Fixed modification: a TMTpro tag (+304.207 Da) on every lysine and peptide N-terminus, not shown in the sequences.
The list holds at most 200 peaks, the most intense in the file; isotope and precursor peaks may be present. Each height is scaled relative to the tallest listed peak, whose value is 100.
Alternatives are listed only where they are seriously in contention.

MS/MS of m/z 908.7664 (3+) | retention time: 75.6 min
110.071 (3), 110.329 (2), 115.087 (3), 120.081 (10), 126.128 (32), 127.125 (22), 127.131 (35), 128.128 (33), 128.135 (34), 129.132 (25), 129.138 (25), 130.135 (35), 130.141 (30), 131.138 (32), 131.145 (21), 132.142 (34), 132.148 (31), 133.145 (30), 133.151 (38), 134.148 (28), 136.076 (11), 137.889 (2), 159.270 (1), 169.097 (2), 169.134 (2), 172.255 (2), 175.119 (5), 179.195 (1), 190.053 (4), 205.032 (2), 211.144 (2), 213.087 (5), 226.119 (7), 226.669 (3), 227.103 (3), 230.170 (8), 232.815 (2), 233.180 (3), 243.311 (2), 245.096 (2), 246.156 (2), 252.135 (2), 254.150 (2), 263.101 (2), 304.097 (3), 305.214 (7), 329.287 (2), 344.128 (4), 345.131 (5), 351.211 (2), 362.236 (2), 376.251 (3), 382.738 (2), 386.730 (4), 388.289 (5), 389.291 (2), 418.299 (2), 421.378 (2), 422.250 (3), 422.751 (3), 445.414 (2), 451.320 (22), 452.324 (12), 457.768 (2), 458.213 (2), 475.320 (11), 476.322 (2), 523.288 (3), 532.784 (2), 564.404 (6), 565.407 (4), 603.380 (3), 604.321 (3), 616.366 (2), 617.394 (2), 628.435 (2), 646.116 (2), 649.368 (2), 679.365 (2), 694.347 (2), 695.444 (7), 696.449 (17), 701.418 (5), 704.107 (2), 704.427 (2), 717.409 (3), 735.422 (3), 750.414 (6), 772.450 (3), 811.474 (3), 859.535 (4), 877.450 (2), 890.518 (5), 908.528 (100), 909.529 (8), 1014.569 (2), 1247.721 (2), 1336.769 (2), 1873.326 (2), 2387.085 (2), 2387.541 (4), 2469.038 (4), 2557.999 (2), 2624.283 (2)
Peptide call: AVPEAAAM(+15.99)DYVGGYALCLDM(+15.99)TAR, high, 90%
Theoretical neutral mass: 2723.2930 Da; Mass error: -5.7 ppm; Protein: Oxaloacetate tautomerase FAHD1, mitochondrial (FAHD1, Q6P587); Protein positions: 81-103
Ion assignments: 175.119: y1 +R, 246.156: y2 +A, 376.251: b1 +A, 475.320: b2 +V, 701.418: b4 +PE, 772.450: b5 +A, 136.076: imm. Y, 305.214: whole tag, 126.128: reporter, 127.125: reporter, 127.131: reporter, 128.128: reporter, 128.135: reporter, 129.132: reporter, 129.138: reporter, 130.135: reporter, 130.141: reporter, 131.138: reporter, 131.145: reporter, 132.142: reporter, 132.148: reporter, 133.145: reporter, 133.151: reporter, 134.148: reporter, 476.322: b2 M+1

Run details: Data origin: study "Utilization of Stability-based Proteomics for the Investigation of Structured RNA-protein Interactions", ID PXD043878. The sample was obtained from Homo sapiens. Recorded for this sample: strain: LNCaP; material: nuclear lysate. The digesting enzyme was trypsin. Fragmentation by HCD; spectra measured on Orbitrap Exploris 480.